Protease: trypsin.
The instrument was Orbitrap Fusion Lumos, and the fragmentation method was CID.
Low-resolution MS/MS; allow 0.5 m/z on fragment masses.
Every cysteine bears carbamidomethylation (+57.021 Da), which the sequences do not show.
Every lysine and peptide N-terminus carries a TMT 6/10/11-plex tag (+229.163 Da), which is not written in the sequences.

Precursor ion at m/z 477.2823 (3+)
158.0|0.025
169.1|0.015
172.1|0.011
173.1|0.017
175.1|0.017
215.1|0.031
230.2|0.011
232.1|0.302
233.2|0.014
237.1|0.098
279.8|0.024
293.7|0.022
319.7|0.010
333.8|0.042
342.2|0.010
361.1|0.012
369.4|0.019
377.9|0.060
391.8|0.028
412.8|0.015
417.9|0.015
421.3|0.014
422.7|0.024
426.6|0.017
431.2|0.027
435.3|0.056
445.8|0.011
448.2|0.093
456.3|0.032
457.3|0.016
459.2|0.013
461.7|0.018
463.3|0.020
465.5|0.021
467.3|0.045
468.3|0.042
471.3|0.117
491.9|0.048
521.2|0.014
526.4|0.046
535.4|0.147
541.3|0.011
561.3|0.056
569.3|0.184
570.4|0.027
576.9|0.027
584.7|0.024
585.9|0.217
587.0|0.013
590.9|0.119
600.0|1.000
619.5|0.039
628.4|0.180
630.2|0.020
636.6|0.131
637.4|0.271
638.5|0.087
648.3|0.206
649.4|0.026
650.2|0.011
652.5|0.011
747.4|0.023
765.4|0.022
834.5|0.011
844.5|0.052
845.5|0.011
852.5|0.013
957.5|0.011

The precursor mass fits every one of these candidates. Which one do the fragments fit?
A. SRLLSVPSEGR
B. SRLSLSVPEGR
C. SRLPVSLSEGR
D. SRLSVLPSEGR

Answer: C (SRLPVSLSEGR).

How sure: 99%
Assigned peaks: [(600.0, "b9++"), (232.1, "y2"), (648.3, "y6"), (569.3, "b3-NH3"), (628.4, "b10++"), (535.4, "b8++"), (590.9, "b9-H2O++"), (471.3, "precursor-H2O+++"), (237.1, "b2++"), (448.2, "y4"), (435.3, "b6++"), (561.3, "y5"), (844.5, "y8"), (491.9, "b7++"), (526.4, "b8-H2O++"), (619.5, "b10-H2O++"), (456.3, "b2-NH3"), (215.1, "y2-NH3"), (391.8, "b5++"), (570.4, "b3-NH3 13C"), (431.2, "y4-NH3"), (649.4, "y6 13C"), (158.0, "y1-NH3"), (422.7, "y8++"), (747.4, "y7"), (293.7, "b3++"), (845.5, "y8 13C")]